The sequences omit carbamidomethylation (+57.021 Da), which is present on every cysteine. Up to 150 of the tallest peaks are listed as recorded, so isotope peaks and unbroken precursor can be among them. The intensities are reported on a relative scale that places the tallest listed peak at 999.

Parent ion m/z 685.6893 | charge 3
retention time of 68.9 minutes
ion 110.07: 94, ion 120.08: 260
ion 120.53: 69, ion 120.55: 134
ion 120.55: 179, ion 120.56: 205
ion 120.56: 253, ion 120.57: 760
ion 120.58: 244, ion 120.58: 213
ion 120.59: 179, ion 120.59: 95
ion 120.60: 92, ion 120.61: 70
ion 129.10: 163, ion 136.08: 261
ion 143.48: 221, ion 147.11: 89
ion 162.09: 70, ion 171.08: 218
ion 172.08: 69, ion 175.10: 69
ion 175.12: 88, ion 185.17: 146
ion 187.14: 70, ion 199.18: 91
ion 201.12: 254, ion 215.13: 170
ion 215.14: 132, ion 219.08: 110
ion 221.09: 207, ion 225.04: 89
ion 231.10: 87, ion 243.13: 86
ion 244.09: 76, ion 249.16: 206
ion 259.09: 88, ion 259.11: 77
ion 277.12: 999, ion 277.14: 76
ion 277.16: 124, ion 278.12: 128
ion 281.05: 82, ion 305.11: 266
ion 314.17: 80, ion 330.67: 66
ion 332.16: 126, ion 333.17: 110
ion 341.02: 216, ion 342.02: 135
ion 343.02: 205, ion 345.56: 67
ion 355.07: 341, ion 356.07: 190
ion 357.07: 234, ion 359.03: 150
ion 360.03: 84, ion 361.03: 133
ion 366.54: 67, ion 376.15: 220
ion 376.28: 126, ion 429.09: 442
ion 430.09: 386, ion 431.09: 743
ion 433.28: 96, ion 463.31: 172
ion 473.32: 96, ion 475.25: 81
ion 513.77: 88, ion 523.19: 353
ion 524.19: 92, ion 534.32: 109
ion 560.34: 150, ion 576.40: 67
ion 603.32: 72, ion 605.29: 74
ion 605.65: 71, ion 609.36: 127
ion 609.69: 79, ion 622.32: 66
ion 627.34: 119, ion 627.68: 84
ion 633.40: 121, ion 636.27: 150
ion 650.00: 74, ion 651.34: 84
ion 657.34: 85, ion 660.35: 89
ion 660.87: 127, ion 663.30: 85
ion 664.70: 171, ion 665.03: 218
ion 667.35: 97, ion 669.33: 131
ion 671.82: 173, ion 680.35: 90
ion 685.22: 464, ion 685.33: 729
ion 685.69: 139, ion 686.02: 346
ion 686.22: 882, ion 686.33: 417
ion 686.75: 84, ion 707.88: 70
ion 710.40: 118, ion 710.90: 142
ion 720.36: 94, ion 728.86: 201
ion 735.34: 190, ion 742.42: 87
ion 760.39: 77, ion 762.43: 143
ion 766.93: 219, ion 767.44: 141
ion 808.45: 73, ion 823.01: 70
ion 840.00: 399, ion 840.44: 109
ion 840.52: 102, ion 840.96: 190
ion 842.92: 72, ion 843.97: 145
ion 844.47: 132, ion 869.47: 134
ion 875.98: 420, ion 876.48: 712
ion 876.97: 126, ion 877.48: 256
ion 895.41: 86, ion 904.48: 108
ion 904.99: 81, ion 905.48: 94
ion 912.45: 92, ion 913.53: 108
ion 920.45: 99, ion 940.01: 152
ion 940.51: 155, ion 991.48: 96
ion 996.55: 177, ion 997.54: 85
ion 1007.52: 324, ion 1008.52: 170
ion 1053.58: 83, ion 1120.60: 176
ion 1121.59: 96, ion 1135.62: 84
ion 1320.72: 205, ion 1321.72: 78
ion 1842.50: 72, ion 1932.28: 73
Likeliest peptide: (+26)-DYAM(ox)IVSLLMNEVTSAKK, probability 0.85
Explained intensity: 27%
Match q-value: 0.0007
From protein: Chromosome condensation protein dpy-27 (dpy-27, P48996)
Location: 1146-1163
Taxon: Caenorhabditis elegans
Measured neutral mass: 2054.046 Da
Order not shown by the fragments: D1-Y2, S7-L8, E12-V13, S15-K17
Ions assigned: a2 = 277.12, y8 = 876.48, y16++ = 875.98, b4 = 523.19, y9 = 1007.52, b2 = 305.11, Imm-Y = 136.08, y8 isotope = 877.48, b3 = 376.15, y14++ = 766.93, y12 = 1320.72, b6 = 735.34, y10 = 1120.60, y9 isotope = 1008.52, y1-H2O = 129.10, b5 = 636.27, y16-CH4SO++ = 843.97, y7 = 762.43, y13++ isotope = 710.90, y14++ isotope = 767.44, precursor+++ = 685.69, y16-CH4SO++ isotope = 844.47, a2 isotope = 278.12, y12++ = 660.87, int. AM(ox)I = 332.16, y13++ = 710.40, y5 = 534.32, y4 = 433.28, b4 isotope = 524.19, y1 = 147.11, y12 isotope = 1321.72

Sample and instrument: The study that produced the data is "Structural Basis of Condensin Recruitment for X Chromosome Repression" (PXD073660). The sample under study is from Caenorhabditis elegans. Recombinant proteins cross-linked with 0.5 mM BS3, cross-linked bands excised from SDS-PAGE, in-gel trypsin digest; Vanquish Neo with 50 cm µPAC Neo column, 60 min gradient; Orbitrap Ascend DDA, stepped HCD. Experimental condition: treatment: BS3 cross-linking; dose: 0.5 mM BS3; extract: in-gel trypsin digest of cross-linked bands. Enzymatic digestion was performed using trypsin. Acquisition instrument: Orbitrap Ascend.